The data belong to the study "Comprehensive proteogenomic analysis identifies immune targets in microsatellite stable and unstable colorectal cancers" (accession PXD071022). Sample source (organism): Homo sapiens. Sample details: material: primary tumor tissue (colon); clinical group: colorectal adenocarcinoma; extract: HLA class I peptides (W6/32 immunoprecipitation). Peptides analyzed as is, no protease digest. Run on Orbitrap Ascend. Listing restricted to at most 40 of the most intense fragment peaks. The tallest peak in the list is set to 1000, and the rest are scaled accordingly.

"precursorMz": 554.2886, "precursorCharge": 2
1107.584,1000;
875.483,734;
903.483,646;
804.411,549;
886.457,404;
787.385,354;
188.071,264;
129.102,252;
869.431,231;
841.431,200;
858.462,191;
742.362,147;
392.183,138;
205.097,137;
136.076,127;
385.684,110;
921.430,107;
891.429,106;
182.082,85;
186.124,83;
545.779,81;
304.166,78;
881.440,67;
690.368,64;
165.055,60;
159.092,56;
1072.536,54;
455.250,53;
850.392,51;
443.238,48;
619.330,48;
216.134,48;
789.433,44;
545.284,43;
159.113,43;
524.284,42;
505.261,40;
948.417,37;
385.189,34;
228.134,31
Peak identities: 136.08 immonium Y, 159.09 immonium W, 205.10 y1, 304.17 y2, 443.24 b8-H2O(2+), 545.28 parent-H2O(2+), 545.78 parent-NH3(2+), 619.33 b5, 690.37 b6, 787.39 b7-NH3, 804.41 b7, 875.48 a8, 886.46 b8-NH3, 903.48 b8
Matches:
* RKYGNANVW - very high, 98%
Mass error: +0.5 ppm | Intensity explained: 49% | Backbone bonds with an ion: 4 of 8 | Measured neutral mass: 1106.563 Da | Residues the ladder does not order: R1-N5